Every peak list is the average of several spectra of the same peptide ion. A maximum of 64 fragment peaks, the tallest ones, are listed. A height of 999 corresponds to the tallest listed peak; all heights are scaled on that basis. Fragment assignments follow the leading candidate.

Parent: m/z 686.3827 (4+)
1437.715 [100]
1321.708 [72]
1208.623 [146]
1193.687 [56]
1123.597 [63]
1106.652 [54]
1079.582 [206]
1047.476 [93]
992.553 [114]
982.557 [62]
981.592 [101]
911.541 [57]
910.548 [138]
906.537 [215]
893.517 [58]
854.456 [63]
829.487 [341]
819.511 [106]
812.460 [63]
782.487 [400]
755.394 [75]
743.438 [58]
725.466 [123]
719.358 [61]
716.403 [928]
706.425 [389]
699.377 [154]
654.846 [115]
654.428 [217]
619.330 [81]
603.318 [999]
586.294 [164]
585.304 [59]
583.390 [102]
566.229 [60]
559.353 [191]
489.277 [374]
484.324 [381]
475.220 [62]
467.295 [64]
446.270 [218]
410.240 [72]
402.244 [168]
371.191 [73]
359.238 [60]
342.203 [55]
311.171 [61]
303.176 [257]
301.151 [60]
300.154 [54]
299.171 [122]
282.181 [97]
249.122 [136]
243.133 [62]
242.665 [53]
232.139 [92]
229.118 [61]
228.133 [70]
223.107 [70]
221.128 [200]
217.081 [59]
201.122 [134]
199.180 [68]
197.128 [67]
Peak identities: y8 (782.487); y4 (484.324); y6 (654.428); y9 (910.548); y7 (725.466); b3 (299.171); y5 (583.390); y10 (981.592); y4-17 (467.295); b9 (1123.597); y9-17 (893.517); y9 iso1 (911.541); y4(2+) (242.665)
Best match: NALQLLHFWN(+0.98)AEIPLAQGAAVPLVR
Confidence: uncertain
Not ruled out: N(+0.98)ALQLLHFWNAEIPLAQGAAVPLVR [outside chance]; NALQLLHFWNAEIPLAQ(+0.98)GAAVPLVR [outside chance]
Source protein: Non-specific ribonucleoside hydrolase RihC (rihC, P22564); Protein's organism: Escherichia coli

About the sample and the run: The specimen is from Escherichia coli. Method used for fragmentation: HCD.